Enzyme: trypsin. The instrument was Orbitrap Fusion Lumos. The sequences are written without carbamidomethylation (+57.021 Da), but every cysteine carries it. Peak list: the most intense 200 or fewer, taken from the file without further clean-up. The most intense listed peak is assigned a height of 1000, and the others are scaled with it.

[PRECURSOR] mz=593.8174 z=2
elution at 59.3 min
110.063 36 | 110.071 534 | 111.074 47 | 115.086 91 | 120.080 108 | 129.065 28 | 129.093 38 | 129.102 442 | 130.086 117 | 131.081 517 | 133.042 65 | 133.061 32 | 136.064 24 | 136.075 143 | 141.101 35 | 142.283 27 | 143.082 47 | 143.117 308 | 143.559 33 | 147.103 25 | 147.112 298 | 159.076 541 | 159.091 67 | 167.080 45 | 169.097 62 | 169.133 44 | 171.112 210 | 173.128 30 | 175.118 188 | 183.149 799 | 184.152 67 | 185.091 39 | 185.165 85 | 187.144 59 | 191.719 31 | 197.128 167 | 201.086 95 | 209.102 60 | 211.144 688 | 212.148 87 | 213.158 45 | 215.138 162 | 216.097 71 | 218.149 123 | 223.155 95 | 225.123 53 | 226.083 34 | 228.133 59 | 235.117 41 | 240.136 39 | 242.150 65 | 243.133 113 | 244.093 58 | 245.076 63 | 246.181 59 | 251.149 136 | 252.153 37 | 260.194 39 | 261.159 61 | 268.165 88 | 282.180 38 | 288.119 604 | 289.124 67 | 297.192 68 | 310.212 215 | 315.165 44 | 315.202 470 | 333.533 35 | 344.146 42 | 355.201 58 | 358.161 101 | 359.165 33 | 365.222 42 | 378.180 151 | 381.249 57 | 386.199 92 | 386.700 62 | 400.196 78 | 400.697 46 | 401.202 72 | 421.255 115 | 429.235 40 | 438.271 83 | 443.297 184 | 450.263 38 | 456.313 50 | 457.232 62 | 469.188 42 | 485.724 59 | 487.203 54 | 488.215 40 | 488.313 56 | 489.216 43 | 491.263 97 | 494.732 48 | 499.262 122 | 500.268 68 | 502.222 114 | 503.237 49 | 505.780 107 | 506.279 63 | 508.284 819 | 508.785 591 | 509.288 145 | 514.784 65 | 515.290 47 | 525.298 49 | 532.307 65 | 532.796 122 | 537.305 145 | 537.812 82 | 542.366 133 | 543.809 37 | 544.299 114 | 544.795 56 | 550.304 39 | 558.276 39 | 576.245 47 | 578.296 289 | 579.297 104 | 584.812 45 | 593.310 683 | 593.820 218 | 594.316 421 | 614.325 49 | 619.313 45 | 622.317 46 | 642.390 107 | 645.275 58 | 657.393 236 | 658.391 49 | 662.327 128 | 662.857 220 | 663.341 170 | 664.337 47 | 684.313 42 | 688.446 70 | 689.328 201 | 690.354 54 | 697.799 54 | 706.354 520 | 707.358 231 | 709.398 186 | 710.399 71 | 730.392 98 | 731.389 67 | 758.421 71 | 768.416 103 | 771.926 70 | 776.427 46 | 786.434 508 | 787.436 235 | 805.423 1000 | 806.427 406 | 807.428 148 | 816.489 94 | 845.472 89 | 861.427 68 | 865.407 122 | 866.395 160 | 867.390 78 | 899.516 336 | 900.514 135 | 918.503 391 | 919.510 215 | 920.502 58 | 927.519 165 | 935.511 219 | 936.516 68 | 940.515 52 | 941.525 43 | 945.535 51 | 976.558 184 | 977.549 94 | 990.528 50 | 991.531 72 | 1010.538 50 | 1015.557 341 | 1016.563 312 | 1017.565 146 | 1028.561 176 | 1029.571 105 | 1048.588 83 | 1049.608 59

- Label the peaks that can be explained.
  y1 at 147.11 | y2 at 218.15 | y3 at 315.20 | y4 at 443.30 | y5 at 542.37 | y6 at 657.39 | y7 at 786.43 | y8 at 899.52 | y8++ at 450.26 | y9 at 1028.56 | y9++ at 514.78 | y10++ at 550.30 | b2 at 159.08 | b3 at 288.12 | b6 at 645.28 | y1-H2O at 129.10 | y1-NH3 at 130.09 | y3-H2O at 297.19 | y9-H2O++ at 505.78 | a2 at 131.08 | precursor-H2O++ at 584.81 | precursor++ at 593.82 | internal EDV at 344.15 | internal IED at 358.16 | internal IEDV at 457.23 | internal EIED at 487.20 | b3 M+1 at 289.12 | internal IED M+1 at 359.17 | y9-H2O++ M+1 at 506.28 | y9++ M+1 at 515.29 | y6 M+1 at 658.39 | y7 M+1 at 787.44 | y8 M+1 at 900.51 | y9 M+1 at 1029.57

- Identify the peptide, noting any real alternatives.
  SAEIEDVKPAK
Probability: 0.99

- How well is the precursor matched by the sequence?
  The theoretical m/z is 593.8193, which gives an error of -3.3 ppm.